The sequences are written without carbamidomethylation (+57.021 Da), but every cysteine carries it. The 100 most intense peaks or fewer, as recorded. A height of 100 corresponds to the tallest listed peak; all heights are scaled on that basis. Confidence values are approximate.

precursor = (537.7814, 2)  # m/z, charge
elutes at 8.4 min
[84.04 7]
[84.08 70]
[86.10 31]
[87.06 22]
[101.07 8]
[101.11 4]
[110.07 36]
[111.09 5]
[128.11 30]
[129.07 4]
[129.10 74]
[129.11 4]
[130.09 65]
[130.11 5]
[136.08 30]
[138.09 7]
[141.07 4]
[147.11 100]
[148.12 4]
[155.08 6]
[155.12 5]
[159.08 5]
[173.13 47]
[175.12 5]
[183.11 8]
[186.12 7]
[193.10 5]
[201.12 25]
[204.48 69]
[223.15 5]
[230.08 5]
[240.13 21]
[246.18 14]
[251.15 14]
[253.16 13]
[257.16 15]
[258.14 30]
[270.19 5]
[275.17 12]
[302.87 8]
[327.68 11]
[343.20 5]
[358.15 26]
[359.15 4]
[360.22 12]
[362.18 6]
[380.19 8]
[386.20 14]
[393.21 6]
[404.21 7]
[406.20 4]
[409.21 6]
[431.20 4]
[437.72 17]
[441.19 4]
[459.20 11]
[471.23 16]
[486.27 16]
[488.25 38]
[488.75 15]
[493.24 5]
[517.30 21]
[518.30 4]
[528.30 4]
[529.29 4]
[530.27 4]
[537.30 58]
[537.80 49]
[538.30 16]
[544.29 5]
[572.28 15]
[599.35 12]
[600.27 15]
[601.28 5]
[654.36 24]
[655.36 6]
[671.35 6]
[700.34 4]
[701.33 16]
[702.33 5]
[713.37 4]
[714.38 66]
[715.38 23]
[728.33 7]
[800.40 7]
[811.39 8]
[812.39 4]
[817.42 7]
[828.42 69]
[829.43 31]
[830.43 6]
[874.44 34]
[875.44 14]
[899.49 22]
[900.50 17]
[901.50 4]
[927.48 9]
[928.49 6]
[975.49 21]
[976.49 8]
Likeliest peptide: VTGYHLEQK (firm, 99%)
Elemental formula: C48H75N13O15
Calculated monoisotopic mass: 1073.5506 Da
Precursor error: -2.1 ppm
Intensity explained: 56%
Bond coverage: 8 of 8
From protein: Titin (Ttn, A2ASS6)
Location: 26325-26333
Organism: Mus musculus
Observed mass: 1073.548 Da
Order not fixed by the main ion series: none
Peak assignments:
y1	147.11
y1-H2O	129.10
immonium K-NH3	84.08
y1-NH3	130.09
a2	173.13
y8++	488.25
immonium H	110.07
y7	874.44
immonium L/I	86.10
immonium Y	136.08
b3	258.14
internal GYH	358.15
b2	201.12
y5	654.36
b3-H2O	240.13
y8	975.49
y4	517.30
y7++	437.72
internal GYHL	471.23
y2-H2O	257.16
y8++ 13C	488.75
internal HL	251.15
y7 13C	875.44
y3-H2O	386.20
y2	275.17
y5++	327.68
internal TGYH	459.20
immonium Q	101.07
y8 13C	976.49
b2-H2O	183.11
internal HLE	380.19
y3	404.21
b7	800.40
immonium E-H2O	84.04
y6	817.42
internal HLE-H2O	362.18
b6	671.35
y5 13C	655.36
y6++	409.21
y1-H2O 13C	130.11
internal HL-CO	223.15
internal TG	159.08
y4 13C	518.30
y1 13C	148.12
immonium K	101.11
internal GYH 13C	359.15
internal TG-H2O	141.07
Likely also present: LRSEIDNVK, 2+, precursor 537.30. Ions: y2 246.18, b2 270.19, y3 360.22, b4 486.27, b5 599.35, b6 714.38, b7 828.42, b8 927.48

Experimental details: The biological source of the sample is Mus musculus. The sample: treatment: anti-MCCA antibody pull-down. Digestion protease: trypsin. For these measurements the instrument was Q Exactive and fragmentation was done by HCD.